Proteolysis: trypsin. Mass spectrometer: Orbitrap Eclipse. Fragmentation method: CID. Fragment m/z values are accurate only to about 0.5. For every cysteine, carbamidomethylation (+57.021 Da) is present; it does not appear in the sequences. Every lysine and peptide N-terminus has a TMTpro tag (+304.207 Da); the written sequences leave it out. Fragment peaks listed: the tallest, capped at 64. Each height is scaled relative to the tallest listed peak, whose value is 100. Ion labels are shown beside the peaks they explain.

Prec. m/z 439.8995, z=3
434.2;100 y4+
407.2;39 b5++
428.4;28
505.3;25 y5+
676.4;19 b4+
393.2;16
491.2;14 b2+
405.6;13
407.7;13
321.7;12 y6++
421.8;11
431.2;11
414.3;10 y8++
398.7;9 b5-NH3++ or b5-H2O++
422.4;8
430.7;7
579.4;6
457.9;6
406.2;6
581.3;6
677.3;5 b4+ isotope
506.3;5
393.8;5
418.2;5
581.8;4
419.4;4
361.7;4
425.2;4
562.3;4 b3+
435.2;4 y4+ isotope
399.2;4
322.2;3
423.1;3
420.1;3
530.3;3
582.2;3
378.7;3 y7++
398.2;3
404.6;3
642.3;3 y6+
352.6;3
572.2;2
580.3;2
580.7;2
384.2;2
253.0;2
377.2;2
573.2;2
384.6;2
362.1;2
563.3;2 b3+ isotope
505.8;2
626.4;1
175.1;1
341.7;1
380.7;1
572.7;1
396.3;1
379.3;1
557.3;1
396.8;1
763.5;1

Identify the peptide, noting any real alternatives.
GEANHAGTTR, 0.99

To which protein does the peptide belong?
Allantoate amidohydrolase (J4032_32460, A0ABY3X487), residues 221 to 230 (not unique: other genes encoding it, 1).